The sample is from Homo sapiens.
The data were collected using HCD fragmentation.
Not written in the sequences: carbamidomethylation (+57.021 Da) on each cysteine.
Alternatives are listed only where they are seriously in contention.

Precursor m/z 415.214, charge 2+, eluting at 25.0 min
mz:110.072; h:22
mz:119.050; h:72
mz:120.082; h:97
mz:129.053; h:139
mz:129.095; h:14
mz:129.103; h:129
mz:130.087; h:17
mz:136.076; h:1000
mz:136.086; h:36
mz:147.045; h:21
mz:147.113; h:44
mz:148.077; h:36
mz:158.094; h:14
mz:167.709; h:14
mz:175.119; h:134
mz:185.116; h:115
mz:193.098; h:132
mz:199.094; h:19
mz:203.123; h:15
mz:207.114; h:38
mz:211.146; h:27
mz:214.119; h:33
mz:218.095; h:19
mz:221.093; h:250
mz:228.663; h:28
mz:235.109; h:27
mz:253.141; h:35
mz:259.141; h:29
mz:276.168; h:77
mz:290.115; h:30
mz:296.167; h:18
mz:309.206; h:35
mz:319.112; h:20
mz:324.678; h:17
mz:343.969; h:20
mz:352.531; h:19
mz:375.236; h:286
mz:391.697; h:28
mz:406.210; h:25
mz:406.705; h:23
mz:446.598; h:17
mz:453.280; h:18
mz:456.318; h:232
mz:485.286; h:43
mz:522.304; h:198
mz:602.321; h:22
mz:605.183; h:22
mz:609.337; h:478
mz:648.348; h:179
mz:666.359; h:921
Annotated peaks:
Imm-F	120.082
Imm-Y	136.076
y1-NH3	158.094
y1	175.119
a2	193.098
int. SF-CO	207.114
b2	221.093
int. SF	235.109
y4-NH3++	253.141
y2-NH3	259.141
y2	276.168
b3-H2O	290.115
y5-H2O++	296.167
y6-H2O++	324.678
y3	375.236
precursor-H2O++	406.210
precursor-NH3++	406.705
y4	522.304
y5	609.337
y6-H2O	648.348
y6	666.359
Suggested sequence: YGSFVTR
Conf.: 99%
Other candidates: none found
Modifications: none
Formula: C38H56N10O11
Bond coverage: 6 of 6
From protein: Eukaryotic translation initiation factor 3 subunit H (EIF3H, O15372)
Residues: 125-131
Taxon: Homo sapiens
Order taken from the database: none